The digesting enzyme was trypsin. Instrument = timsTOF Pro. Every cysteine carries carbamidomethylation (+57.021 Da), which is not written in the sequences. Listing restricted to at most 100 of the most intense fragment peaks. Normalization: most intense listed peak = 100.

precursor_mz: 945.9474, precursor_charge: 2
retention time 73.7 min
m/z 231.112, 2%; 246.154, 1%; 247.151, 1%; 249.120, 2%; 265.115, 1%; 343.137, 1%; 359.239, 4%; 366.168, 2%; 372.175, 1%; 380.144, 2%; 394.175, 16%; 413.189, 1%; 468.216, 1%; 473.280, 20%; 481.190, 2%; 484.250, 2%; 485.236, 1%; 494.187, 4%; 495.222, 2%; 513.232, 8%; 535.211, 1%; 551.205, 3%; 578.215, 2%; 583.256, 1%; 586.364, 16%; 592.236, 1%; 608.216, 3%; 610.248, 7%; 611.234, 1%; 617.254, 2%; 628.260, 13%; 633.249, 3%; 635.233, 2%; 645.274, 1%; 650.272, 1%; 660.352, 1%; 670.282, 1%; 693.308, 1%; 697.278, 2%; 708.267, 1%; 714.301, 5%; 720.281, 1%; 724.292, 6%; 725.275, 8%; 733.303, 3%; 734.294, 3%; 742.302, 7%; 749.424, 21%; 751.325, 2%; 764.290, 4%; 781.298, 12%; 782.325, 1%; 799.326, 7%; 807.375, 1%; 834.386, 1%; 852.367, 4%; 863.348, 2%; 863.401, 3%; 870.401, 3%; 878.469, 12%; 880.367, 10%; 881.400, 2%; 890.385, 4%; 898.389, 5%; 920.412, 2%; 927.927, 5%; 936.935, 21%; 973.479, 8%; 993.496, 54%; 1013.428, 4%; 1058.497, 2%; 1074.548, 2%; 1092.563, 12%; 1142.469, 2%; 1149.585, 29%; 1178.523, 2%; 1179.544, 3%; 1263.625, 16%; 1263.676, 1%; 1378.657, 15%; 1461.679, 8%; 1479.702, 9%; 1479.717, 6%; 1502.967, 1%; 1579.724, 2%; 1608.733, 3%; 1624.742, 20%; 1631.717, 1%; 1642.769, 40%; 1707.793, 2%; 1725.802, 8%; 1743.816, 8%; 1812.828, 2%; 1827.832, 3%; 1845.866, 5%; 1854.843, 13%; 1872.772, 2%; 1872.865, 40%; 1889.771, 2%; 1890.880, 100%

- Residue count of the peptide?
  16 residues in total.

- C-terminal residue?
  Arginine [R].

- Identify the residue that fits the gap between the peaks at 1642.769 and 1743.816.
  The step is 101.047; threonine (T) has residue mass 101.048 and matches it.

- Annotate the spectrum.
  246.154 (y(2)); 359.239 (y(3)); 473.280 (y(4)); 586.364 (y(5)); 749.424 (y(6)); 878.469 (y(7)); 993.496 (y(8)); 1092.563 (y(9)); 1149.585 (y(10)); 1263.625 (y(11)); 1378.657 (y(12)); 1479.702 (y(13)); 1642.769 (y(14)); 1743.816 (y(15)); 249.120 (b(2)); 513.232 (b(4)); 628.260 (b(5)); 742.302 (b(6)); 799.326 (b(7)); 898.389 (b(8)); 1013.428 (b(9)); 1142.469 (b(10)); 1074.548 (y(9)-H2O); 1461.679 (y(13)-H2O); 1624.742 (y(14)-H2O); 1725.802 (y(15)-H2O); 863.401 (y(15)-H2O^2); 231.112 (b(2)-H2O); 394.175 (b(3)-H2O); 495.222 (b(4)-H2O); 610.248 (b(5)-H2O); 724.292 (b(6)-H2O); 725.275 (b(6)-NH3); 485.236 (a(4)); 870.401 (a(8)); 936.935 (precursor-H2O^2); 1890.880 (precursor); 265.115 (TY internal); 380.144 (YTD internal); 481.190 (TYTD internal); 494.187 (YTDN internal)

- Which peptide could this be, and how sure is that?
  FTYTDNGVDEYLNIAR
How sure: 99%

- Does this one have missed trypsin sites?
  There are none.

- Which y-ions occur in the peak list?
  y2, y3, y4, y5, y6, y7, y8, y9, y10, y11, y12, y13, y14 and y15.

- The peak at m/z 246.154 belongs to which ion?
  For m/z 246.154, the assignment is y(2): the last 2 residues (AR), charge 1+.